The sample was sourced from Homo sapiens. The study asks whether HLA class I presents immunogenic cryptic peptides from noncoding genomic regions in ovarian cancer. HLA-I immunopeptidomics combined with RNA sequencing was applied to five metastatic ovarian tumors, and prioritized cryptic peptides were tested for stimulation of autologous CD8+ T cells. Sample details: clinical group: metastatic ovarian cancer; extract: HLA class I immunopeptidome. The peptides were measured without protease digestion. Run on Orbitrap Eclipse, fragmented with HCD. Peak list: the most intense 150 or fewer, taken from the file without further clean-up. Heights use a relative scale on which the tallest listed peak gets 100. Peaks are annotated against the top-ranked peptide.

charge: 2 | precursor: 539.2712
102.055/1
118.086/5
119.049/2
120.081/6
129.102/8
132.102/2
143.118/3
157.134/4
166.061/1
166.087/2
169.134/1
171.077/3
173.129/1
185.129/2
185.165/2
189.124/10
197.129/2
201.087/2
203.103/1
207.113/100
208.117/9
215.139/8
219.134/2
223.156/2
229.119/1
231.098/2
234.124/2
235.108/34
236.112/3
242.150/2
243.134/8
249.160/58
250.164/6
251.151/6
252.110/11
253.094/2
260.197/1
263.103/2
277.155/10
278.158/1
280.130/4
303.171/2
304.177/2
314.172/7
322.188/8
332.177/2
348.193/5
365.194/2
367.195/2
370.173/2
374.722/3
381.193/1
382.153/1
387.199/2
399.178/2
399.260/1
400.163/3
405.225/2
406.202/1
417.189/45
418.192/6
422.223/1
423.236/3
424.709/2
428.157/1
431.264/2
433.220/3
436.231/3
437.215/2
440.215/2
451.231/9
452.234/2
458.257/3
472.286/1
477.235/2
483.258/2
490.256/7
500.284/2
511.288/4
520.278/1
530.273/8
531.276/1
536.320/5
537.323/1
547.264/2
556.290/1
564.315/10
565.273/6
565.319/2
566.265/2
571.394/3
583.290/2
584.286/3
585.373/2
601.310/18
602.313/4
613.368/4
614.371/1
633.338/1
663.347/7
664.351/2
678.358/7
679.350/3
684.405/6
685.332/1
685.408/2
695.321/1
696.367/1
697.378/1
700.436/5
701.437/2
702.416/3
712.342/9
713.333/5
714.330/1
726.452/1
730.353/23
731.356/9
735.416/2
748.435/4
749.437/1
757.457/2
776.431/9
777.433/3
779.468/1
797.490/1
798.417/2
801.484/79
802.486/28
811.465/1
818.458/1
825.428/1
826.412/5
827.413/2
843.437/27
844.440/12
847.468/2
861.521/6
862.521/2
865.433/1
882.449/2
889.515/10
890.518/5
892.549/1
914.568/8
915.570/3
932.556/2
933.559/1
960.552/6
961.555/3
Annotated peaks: 166.087 (y1 +F), 280.130 (y2 +N), 417.189 (y3 +H), 530.273 (y4 +I), 601.310 (y5 +A), 730.353 (y6 +E), 843.437 (y7 +L), 422.223 (y7^2+), 235.108 (b2 +AY), 348.193 (b3 +L), 477.235 (b4 +E), 798.417 (b7 +AIH), 263.103 (y2-17), 399.178 (y3-18), 400.163 (y3-17), 584.286 (y5-17), 712.342 (y6-18), 713.333 (y6-17), 825.428 (y7-18), 826.412 (y7-17), 207.113 (a2), 157.134 (internal-AI-28), 185.129 (internal-AI), 201.087 (internal-EA), 215.139 (internal-LE-28), 223.156 (internal-IH-28), 243.134 (internal-LE), 251.151 (internal-IH), 252.110 (internal-HN), 314.172 (internal-LEA), 322.188 (internal-AIH), 365.194 (internal-IHN), 436.231 (internal-AIHN), 451.231 (internal-EAIH), 102.055 (imm(E)), 120.081 (imm(F)), 208.117 (a2 13C), 236.112 (b2 13C), 418.192 (y3 13C), 452.234 (internal-EAIH 13C), 531.276 (y4 13C), 602.313 (y5 13C), 731.356 (y6 13C), 827.413 (y7-17 13C), 844.440 (y7 13C)
Peptide matches:
1. AYLEAIHNF 0.99
Mods: none
Formula: C51H72N12O14
Monoisotopic mass: 1076.5291 Da
Error: -1.2 ppm
Bonds covered: 7 of 8
Protein: AP-2 complex subunit sigma (AP2S1, P53680)
Species: Homo sapiens
Measured neutral mass: 1076.528 Da
Probably co-isolated: YITERIIAV (2+), giving 118.086 (y1), 189.124 (y2), 277.155 (b2), 571.394 (y5), 663.347 (b5), 700.436 (y6), 776.431 (b6), 801.484 (y7), 889.515 (b7), 914.568 (y8), 960.552 (b8)